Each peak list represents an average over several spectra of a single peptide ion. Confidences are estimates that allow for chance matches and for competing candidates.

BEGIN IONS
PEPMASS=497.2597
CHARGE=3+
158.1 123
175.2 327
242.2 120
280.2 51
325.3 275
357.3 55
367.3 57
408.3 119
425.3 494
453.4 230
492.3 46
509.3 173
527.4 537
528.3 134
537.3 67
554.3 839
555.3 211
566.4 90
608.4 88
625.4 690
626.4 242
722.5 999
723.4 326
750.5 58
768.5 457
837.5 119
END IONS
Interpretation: KIPNLSDPAEYSR, 99%
Molecular formula: C65H104N18O22
Calculated monoisotopic mass: 1488.7573 Da
Bond coverage: 9 of 12
Identified fragments: y6 722.5; y4 554.3; y5 625.4; y3 425.3; b7 768.5; y1 175.2; y6 M+1 723.4; y5 M+1 626.4; b4 453.4; y4 M+1 555.3; y1-NH3 158.1; b2 242.2; y3-NH3 408.3; y7 837.5; b5 566.4; y5-NH3 608.4; y4-NH3 537.3; b7-H2O 750.5

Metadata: In terms of species, the sample is from Zea mays. Fragmentation was done with HCD. Fragments were measured at unit resolution, so match them within 0.5 m/z.